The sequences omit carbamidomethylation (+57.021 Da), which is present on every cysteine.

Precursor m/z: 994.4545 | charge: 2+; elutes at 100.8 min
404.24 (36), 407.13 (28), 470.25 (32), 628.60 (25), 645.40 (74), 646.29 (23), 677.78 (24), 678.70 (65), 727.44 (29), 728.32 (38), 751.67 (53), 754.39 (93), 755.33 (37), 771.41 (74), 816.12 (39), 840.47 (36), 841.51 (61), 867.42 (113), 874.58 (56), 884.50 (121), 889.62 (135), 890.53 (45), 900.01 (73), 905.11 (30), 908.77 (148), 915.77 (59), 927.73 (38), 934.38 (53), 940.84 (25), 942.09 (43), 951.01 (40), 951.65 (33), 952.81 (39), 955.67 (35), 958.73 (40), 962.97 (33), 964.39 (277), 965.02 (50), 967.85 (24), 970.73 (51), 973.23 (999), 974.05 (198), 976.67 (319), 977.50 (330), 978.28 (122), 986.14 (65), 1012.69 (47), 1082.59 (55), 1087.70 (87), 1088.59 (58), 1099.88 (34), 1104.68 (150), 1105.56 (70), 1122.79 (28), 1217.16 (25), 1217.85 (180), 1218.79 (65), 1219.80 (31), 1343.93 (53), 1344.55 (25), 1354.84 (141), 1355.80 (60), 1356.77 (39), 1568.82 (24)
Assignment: (+43.01)-EGQEFHLQSPFGPSPCK
Match confidence: 85%
Other candidates: none found
Mods: carbamylation on the N-terminus | Chemical formula: C87H126N24O28S | Calculated mass: 1986.8894 Da | Mass error: +2.5 ppm | Bonds covered: 10 of 16 | Source protein: Uncharacterized protein YndB (yndB, O31806) | Stretches of unproven order: G2-Q3, P10-F11, G12-S14, P15-K17
Peak identities:
404.24 36 y3
407.13 28 unknown
470.25 32 b4-NH3
628.60 25 unknown
645.40 74 y6
646.29 23 y6 M+1
677.78 24 unknown
678.70 65 unknown
727.44 29 unknown
728.32 38 unknown
751.67 53 y13++
754.39 93 b6-NH3
755.33 37 b6-NH3 M+1
771.41 74 b6
816.12 39 y14++
840.47 36 unknown
841.51 61 unknown
867.42 113 b7-NH3
874.58 56 unknown
884.50 121 b7
889.62 135 y8
890.53 45 y8 M+1
900.01 73 unknown
905.11 30 unknown
908.77 148 y16++
915.77 59 unknown
927.73 38 unknown
934.38 53 unknown
940.84 25 unknown
942.09 43 unknown
951.01 40 unknown
951.65 33 unknown
952.81 39 unknown
955.67 35 unknown
958.73 40 unknown
962.97 33 unknown
964.39 277 unknown
965.02 50 unknown
967.85 24 unknown
970.73 51 unknown
973.23 999 unknown
974.05 198 unknown
976.67 319 y9
977.50 330 unknown
978.28 122 unknown
986.14 65 unknown
1012.69 47 b8
1082.59 55 b9-NH3
1087.70 87 y10-NH3
1088.59 58 y10-NH3 M+1
1099.88 34 unknown
1104.68 150 y10
1105.56 70 y10 M+1
1122.79 28 unknown
1217.16 25 unknown
1217.85 180 y11
1218.79 65 y11 M+1
1219.80 31 unknown
1343.93 53 unknown
1344.55 25 unknown
1354.84 141 y12
1355.80 60 y12 M+1
1356.77 39 unknown
1568.82 24 unknown

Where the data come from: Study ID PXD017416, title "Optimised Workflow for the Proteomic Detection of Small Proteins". The sample was obtained from Bacillus subtilis subsp. subtilis str. 168. The digestion used trypsin. The method of fragmentation was CID. Fragment m/z values are accurate only to about 0.5.